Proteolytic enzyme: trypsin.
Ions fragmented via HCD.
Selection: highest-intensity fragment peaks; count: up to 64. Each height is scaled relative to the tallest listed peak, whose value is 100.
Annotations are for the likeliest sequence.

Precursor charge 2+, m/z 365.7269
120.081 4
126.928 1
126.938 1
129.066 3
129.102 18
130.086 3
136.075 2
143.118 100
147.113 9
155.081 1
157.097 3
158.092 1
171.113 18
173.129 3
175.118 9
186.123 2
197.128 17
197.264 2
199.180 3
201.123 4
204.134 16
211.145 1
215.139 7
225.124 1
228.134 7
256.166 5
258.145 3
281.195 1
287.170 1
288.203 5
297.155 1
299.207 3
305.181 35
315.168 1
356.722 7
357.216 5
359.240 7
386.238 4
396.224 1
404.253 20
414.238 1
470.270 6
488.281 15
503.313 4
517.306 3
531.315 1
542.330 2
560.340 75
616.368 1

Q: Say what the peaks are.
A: y1 +K (147.113) | y2 +G (204.134) | y3 +T (305.181) | y4 +V (404.253) | y5 +V (503.313) | y6 +G (560.340) | b2 +GL (171.113) | b3 +G (228.134) | y1-H2O (129.102) | y1-NH3 (130.086) | y2-H2O (186.123) | y3-H2O (287.170) | y4-H2O (386.238) | y6-H2O (542.330) | a2 (143.118) | prec-H2O++ (356.722) | prec-NH3++ (357.216) | GV internal (157.097) | VT-CO internal (173.129) | VT internal (201.123) | GVV internal (256.166) | VTG internal (258.145)

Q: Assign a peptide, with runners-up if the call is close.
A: GLGVVTGK 0.99